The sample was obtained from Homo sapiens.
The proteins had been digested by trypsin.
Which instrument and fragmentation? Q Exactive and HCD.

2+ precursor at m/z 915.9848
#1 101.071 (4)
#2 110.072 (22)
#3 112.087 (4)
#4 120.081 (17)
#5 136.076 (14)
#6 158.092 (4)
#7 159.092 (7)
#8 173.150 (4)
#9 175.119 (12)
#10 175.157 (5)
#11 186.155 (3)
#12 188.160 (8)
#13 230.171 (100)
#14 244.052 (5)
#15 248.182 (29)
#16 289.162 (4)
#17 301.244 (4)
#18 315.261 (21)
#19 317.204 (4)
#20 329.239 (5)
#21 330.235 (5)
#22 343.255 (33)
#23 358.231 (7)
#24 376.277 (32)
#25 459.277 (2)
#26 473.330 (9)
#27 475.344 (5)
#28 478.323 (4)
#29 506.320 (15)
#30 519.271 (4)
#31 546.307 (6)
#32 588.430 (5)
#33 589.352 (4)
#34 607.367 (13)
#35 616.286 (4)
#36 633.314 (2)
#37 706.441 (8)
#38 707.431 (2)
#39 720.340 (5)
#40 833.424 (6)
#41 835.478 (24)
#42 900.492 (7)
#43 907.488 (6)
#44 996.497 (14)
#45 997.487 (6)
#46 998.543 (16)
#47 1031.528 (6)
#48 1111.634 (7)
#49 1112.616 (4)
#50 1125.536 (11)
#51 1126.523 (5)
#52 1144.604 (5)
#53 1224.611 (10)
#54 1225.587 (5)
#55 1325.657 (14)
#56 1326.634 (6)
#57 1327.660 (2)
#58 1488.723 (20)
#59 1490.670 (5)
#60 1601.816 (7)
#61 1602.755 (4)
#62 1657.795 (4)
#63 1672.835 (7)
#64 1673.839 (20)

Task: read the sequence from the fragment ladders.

The precursor ion (m/z 915.9848, charge 2+) has a neutral mass of 1829.955 Da.

We read the y series from the C-terminus, starting from water plus a proton (19.018):
y1 175.119: +156.101 = R
y 289.162: +114.043 = perhaps N, or G + G
y 519.271: +230.109 = possibly E + T, or M + V (order not shown)
y 633.314: +114.043 = N
y 720.340: +87.026 = S
y 833.424: +113.084 = L/I
y 996.497: +163.073 = Y
y 1125.536: +129.039 = E
y 1224.611: +99.075 = V
y 1325.657: +101.046 = T
y 1488.723: +163.066 = Y
Last y ion to MH+: 342.24 = L/I with the terminal +229.16

Stepping through the b ions from the N-terminus, beginning from a proton (1.007):
b1 343.255: +342.248 = L/I with the terminal +229.16
b2 506.320: +163.065 = Y
b3 607.367: +101.047 = T
b4 706.441: +99.074 = V
b5 835.478: +129.037 = E
b6 998.543: +163.065 = Y
b7 1111.634: +113.091 = L/I

Putting the steps together: (tmt)-LYTVEYLSN(230.109 Da)(114.043 Da)R. This is not a full sequence. L is written for L/I.

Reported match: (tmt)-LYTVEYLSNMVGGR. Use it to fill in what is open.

Gap 230.109 -> MV (230.109)
Gap 114.043 -> GG (114.043)
The whole peptide comes to 1829.955 Da, against 1829.955 measured.

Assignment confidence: 0.99
Ion assignments: 230.171 [whole tag] | 343.255 [b1] | 835.478 [b5] | 315.261 [a1] | 1488.723 [y13] | 998.543 [b6] | 506.320 [b2] | 136.076 [Y immonium] | 996.497 [y9] | 1325.657 [y12] | 607.367 [b3] | 175.119 [y1] | 1125.536 [y10] | 1224.611 [y11] | 706.441 [b4] | 1111.634 [b7] | 833.424 [y8] | 720.340 [y7] | 478.323 [a2] | 112.087 [R-NH3 immonium] | 158.092 [y1-NH3] | 289.162 [y3] | 616.286 [y6-NH3] | 519.271 [y5] | 589.352 [b3-H2O] | 633.314 [y6]